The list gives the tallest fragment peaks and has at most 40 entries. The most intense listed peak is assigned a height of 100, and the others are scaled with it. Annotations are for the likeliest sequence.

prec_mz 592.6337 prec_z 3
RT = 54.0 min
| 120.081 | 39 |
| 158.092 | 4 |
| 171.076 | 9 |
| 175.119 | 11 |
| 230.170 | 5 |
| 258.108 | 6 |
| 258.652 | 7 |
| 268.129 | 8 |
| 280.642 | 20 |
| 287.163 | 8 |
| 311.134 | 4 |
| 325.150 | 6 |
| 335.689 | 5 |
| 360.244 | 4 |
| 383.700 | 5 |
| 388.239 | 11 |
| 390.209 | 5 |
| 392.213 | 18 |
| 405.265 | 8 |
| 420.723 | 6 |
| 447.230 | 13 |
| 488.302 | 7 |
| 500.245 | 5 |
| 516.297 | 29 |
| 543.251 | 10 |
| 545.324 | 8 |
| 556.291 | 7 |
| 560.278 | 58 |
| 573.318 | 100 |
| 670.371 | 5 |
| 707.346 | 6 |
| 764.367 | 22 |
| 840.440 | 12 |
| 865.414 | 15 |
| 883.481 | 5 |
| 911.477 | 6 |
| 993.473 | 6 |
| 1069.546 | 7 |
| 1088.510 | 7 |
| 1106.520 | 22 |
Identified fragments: y1 (175.12); y4 (390.21); y5 (447.23); y6 (560.28); y6++ (280.64); y7 (707.35); y8 (764.37); y9 (865.41); y11 (993.47); y12 (1106.52); b2 (388.24); b3 (516.30); b4 (573.32); b5 (670.37); b7 (840.44); b8 (911.48); b10 (1069.55); y1-NH3 (158.09); y6-NH3 (543.25); y12-H2O (1088.51); b4-NH3 (556.29); a2 (360.24); a3 (488.30); a4 (545.32); a8 (883.48); int(P[Oxidation]G) (171.08); int(P[Oxidation]GS) (258.11); int(GPP[Oxidation]) (268.13); int(GPP[Oxidation]G) (325.15); F immonium (120.08); cleaved tag (230.17)
Ranking:
1. [TMT6plex]-GTQGPP[Oxidation]GATGFP[Oxidation]GSAGR 90%
Elemental formula: C72[13C]4H119N22[15N]O26; Precursor error: -0.5 ppm; Order taken from the database: G1-T2, S14-G16

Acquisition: Sampled organism(s): Mus musculus. Protease: trypsin. Fragmentation was carried out by HCD, with Q Exactive as the instrument.